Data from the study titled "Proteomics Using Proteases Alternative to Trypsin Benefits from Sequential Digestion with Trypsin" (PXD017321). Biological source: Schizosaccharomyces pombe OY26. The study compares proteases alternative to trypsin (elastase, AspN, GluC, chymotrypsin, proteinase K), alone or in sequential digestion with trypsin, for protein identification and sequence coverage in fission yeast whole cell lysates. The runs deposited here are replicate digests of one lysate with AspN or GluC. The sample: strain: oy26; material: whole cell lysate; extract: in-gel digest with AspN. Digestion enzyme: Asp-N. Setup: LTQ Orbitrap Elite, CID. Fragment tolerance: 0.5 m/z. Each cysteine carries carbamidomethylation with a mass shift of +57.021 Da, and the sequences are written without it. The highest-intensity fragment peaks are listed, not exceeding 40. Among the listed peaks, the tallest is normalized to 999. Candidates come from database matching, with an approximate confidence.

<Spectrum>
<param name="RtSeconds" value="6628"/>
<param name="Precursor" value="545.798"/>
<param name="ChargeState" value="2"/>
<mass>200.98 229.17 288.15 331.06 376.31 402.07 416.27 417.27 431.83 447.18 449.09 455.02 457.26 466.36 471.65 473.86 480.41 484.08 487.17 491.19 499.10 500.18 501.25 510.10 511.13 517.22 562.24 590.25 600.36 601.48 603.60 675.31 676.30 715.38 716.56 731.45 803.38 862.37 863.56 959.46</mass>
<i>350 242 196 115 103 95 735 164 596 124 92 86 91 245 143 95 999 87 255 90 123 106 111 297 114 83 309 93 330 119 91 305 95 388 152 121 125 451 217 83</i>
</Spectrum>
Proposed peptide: DIFDAIQRL, probability 0.99
Mods: none | Explained intensity: 70% | Backbone bonds with an ion: 7 of 8 | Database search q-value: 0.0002 | Species: Schizosaccharomyces pombe | Order not shown by the fragments: D1-I2
Peak identities:
200.98	a2
229.17	b2
288.15	y2
376.31	b3
416.27	y3
417.27	y3 iso1
431.83	y7++
480.41	b8++
491.19	b4
562.24	b5
600.36	y5
601.48	y5 iso1
675.31	b6
676.30	b6 iso1
715.38	y6
716.56	y6 iso1
803.38	b7
862.37	y7
863.56	y7 iso1
959.46	b8